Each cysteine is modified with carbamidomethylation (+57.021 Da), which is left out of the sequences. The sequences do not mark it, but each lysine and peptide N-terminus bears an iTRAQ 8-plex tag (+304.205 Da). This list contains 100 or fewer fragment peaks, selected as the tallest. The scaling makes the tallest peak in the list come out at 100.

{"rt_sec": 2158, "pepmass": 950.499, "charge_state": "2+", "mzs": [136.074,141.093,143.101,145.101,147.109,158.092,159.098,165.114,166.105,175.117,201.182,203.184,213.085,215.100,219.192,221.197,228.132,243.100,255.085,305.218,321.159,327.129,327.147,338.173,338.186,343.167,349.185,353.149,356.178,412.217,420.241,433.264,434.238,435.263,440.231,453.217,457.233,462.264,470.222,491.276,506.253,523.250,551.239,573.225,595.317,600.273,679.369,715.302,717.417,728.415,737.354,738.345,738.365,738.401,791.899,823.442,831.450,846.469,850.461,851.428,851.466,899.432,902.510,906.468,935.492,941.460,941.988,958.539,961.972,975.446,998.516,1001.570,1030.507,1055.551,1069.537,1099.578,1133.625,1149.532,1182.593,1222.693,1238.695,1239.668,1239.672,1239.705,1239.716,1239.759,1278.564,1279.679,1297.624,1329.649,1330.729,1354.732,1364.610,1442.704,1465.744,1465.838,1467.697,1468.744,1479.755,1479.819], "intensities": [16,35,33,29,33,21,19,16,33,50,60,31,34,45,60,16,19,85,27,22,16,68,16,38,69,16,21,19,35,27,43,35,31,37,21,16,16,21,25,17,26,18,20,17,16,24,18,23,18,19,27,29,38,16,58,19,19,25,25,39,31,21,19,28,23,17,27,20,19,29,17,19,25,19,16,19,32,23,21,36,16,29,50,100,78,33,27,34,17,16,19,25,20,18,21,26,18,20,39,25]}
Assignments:
175.117: y1
338.186: y2
453.217: y3
600.273: y4
715.302: y5
899.432: y7
1069.537: y9
1297.624: y11
1467.697: y13
433.264: b1
717.417: b4
831.450: b5
902.510: b6
1001.570: b7
158.092: y1-NH3
321.159: y2-NH3
941.988: p-NH3++
136.074: Imm-Y
Likeliest peptide: QGLNNAVALDFDYR
Match probability: 99%
Explained intensity: 16%
Bonds covered: 11 of 13
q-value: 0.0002
Protein match: EGF-like domain-containing protein (LRP1, A0ABI7YCZ1)
Location: 3054-3067
Organism: Felis catus
Precursor neutral mass: 1898.983 Da
Order taken from the database: G2-L3, A8-L9

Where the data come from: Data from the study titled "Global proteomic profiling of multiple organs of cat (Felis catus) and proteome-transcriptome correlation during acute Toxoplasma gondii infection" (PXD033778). Sample from Felis catus. Proteolysis: trypsin. Acquired on TripleTOF 5600.